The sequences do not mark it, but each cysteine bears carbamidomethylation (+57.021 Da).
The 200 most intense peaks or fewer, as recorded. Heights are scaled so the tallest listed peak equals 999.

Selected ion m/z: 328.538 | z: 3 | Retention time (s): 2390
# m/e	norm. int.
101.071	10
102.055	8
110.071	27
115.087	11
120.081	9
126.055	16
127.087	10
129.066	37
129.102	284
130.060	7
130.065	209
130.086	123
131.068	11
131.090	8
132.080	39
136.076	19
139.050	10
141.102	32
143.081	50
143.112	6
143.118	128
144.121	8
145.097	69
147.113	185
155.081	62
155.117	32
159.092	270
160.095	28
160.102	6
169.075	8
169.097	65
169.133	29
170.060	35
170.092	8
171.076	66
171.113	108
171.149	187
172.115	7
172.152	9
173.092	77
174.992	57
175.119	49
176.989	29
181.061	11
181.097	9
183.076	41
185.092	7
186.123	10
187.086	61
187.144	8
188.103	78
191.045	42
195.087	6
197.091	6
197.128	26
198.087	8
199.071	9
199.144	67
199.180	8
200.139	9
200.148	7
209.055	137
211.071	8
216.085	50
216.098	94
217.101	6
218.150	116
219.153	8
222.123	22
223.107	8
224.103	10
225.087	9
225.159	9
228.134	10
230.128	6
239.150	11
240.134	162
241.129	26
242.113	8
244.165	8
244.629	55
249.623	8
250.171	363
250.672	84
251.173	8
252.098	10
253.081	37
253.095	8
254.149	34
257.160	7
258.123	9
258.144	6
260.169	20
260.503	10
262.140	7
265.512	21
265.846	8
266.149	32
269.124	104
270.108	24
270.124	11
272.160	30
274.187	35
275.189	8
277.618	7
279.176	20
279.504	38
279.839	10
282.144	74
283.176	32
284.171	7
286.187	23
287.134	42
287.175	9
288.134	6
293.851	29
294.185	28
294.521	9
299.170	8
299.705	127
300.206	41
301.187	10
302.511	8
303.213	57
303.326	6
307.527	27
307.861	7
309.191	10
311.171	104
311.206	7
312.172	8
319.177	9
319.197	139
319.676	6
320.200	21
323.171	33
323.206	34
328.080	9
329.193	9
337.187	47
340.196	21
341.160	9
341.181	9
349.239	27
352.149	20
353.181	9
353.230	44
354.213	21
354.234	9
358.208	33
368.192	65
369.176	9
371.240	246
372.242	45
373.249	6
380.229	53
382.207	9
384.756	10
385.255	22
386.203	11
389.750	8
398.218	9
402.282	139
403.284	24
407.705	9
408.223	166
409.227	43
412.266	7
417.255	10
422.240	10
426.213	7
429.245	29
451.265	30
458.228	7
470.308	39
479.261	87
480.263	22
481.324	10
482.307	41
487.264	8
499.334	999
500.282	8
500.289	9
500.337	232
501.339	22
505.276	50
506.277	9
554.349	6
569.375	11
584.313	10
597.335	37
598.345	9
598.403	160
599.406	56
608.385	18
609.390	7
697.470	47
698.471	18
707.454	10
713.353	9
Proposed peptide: NTAVVPVRK (prob. 0.99)
PTMs: none
Molecular formula: C43H78N14O12
Intensity explained: 43%
Bond coverage: 7 of 8
Neutral mass: 982.592 Da
Marked peaks: 129.10 -> y1-18 | 130.09 -> y1-17 | 131.09 -> y1-17 iso1 | 147.11 -> y1 | 188.10 -> a2 | 198.09 -> b2-18 | 199.07 -> b2-17 | 216.10 -> b2 | 217.10 -> b2 iso1 | 250.17 -> y4^2 | 250.67 -> y4^2 iso1 | 251.17 -> y4^2 iso2 | 254.15 -> int. TAV-18 | 269.12 -> b3-18 | 270.11 -> b3-17 | 272.16 -> int. TAV | 286.19 -> y2-17 | 287.13 -> b3 | 288.13 -> b3 iso1 | 299.71 -> y5^2 | 300.21 -> y5^2 iso1 | 303.21 -> y2 | 349.24 -> y6^2 | 353.23 -> int. PVR | 354.23 -> int. PVR iso1 | 358.21 -> a4 | 368.19 -> b4-18 | 369.18 -> b4-17 | 384.76 -> y7^2 | 385.26 -> y3-17 | 386.20 -> b4 | 402.28 -> y3 | 403.28 -> y3 iso1 | 481.32 -> y4-18 | 482.31 -> y4-17 | 499.33 -> y4 | 500.34 -> y4 iso1 | 501.34 -> y4 iso2 | 598.40 -> y5 | 599.41 -> y5 iso1 | 697.47 -> y6 | 698.47 -> y6 iso1

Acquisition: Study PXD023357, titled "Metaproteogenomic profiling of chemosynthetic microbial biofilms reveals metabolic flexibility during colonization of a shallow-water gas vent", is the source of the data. Experimental condition: organism: microbial mat metagenome (Epsilon- and Gammaproteobacteria); material: filamentous microbial biofilm; setting: shallow-water marine gas vent, about 3 m depth; extract: total protein, Laemmli buffer and urea, in-gel trypsin digest; method: label-free nanoLC-MS/MS, C18, Q Exactive HF, data-dependent acquisition. Protease for the digest: trypsin.